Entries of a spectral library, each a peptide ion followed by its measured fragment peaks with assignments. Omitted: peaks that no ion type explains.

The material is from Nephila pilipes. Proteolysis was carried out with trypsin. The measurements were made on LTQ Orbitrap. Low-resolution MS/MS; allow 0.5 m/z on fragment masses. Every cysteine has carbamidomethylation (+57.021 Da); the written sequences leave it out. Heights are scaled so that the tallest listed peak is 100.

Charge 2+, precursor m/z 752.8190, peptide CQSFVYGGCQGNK
289.13	17	b2
358.23	5	b3-H2O
505.06	10	b4-H2O
588.25	7	y5-H2O
604.24	7	b5-H2O
605.28	14	b5-NH3
622.29	23	b5
663.38	19	y6
720.38	59	y7
721.55	9	y7 iso1
743.75	52	prec-H2O++
767.32	9	b6-H2O
866.31	8	y8-NH3
883.36	100	y8
884.48	10	y8 iso1
982.45	48	y9
1129.51	22	y10
1216.37	35	y11
1358.42	12	b12
Confidence: 99%

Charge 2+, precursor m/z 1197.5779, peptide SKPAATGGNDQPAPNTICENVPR
485.30	10	y4
614.33	6	y5
684.22	16	y12++
774.39	34	y6
784.49	5	b9
881.30	14	b10-H2O
887.36	10	y7
899.38	73	b10
988.48	9	y8
1009.50	17	b11-H2O
1027.44	28	b11
1028.51	6	b11 iso1
1102.41	5	y9
1124.61	7	b12
1177.42	27	b13-H2O
1270.53	7	y11
1367.49	100	y12
1478.60	72	y13-NH3
1495.63	69	y13
1620.67	23	b17
1781.78	8	y16
1838.66	22	y17
1939.92	19	y18
2178.89	85	y21
Confidence: 99%

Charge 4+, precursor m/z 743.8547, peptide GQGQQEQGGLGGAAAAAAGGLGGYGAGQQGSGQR
504.47	7	y5
549.19	4	b12++
583.43	13	y12++
584.71	9	b13++
611.84	18	y13++
632.53	7	y6
655.71	12	b15++
668.58	7	y14++
691.34	23	b16++
696.86	20	y15++
718.07	10	b17-H2O++
725.53	100	y16++
760.85	30	y17++
762.37	42	b18++
790.86	20	b19++
796.53	22	y18++
817.32	5	y8
819.39	10	b20++
823.13	9	y19-H2O++
832.17	15	y19++
871.53	7	y9-NH3
875.89	21	b21++
903.08	18	y21++
966.96	7	y23++
995.60	10	y24++
1864.60	12	b23
Confidence: 99%